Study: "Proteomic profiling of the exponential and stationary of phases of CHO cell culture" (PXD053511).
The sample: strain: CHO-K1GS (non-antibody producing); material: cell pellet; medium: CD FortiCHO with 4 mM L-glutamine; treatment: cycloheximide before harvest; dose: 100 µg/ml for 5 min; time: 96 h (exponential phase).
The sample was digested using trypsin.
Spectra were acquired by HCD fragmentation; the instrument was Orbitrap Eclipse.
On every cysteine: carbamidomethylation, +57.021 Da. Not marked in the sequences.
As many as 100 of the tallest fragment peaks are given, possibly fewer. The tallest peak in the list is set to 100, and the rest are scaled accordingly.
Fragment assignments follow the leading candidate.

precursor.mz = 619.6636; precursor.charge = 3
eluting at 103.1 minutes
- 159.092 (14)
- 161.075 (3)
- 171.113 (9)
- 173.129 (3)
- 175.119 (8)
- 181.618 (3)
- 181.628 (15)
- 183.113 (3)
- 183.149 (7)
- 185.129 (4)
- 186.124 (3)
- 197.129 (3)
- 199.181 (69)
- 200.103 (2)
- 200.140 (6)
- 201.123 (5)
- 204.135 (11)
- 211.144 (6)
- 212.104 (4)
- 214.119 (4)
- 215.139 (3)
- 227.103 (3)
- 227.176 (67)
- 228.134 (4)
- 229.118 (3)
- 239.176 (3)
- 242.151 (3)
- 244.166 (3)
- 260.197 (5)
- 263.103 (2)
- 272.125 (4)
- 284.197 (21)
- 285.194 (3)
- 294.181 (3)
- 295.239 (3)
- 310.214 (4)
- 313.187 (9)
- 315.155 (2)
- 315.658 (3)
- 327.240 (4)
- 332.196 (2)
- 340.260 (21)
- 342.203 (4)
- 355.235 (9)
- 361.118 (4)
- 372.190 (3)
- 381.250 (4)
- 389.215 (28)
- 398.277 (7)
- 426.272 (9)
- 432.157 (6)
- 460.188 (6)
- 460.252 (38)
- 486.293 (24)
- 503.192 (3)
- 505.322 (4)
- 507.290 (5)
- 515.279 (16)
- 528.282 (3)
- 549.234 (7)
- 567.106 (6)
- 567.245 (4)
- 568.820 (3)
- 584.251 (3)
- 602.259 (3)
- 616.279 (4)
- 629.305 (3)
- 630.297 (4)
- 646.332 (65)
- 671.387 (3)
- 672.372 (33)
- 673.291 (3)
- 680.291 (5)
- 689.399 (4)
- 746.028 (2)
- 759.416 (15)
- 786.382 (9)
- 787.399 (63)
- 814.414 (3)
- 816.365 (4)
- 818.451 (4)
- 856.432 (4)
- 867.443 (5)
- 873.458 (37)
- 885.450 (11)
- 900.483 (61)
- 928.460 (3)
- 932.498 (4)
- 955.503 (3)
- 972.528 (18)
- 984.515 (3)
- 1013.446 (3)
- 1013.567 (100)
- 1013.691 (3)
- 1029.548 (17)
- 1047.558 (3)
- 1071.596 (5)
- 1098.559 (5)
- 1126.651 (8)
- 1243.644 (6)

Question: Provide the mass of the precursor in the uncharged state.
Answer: It is 1855.969 Da, since (m/z − 1.00728) × 3 gives that value.

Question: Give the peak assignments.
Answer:
| m/z | ion |
|---|---|
| 204.14 | y2+ |
| 332.20 | y3+ |
| 389.22 | y4+ |
| 460.25 | y5+ |
| 646.33 | y6+ |
| 759.42 | y7+ |
| 873.46 | y8+ |
| 972.53 | y9+ |
| 1071.60 | y10+ |
| 1243.64 | y12+ |
| 787.40 | y16++ |
| 900.48 | y18++ |
| 171.11 | b2+ |
| 284.20 | b3+ |
| 355.24 | b4+ |
| 426.27 | b5+ |
| 786.38 | b9+ |
| 885.45 | b10+ |
| 984.52 | b11+ |
| 1098.56 | b12+ |
| 186.12 | y2-H2O+ |
| 372.19 | y4-NH3+ |
| 629.31 | y6-NH3+ |
| 315.16 | y6-NH3++ |
| 856.43 | y8-NH3+ |
| 955.50 | y9-NH3+ |
| 867.44 | b10-H2O+ |
| 327.24 | a4+ |
| 398.28 | a5+ |
| 185.13 | LA internal |
| 200.10 | AAG internal |
| 200.14 | NI-CO internal |
| 214.12 | VN internal |
| 228.13 | NI internal |
| 272.13 | GDV internal |
| 313.19 | VVN internal |
| 361.12 | GMGD internal |
| 159.09 | imm. W |

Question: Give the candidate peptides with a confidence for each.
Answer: GLLAAGMGDVVNIWAGQGK
Confidence: 99%
Not ruled out: none close
Probable second peptide in the scan: LLLIDWPELK [z=2] - b2+ 227.18, y2+ 260.20, b3+ 340.26, y4+ 486.29, y5+ 672.37, y8+ 1013.57, y9+ 1126.65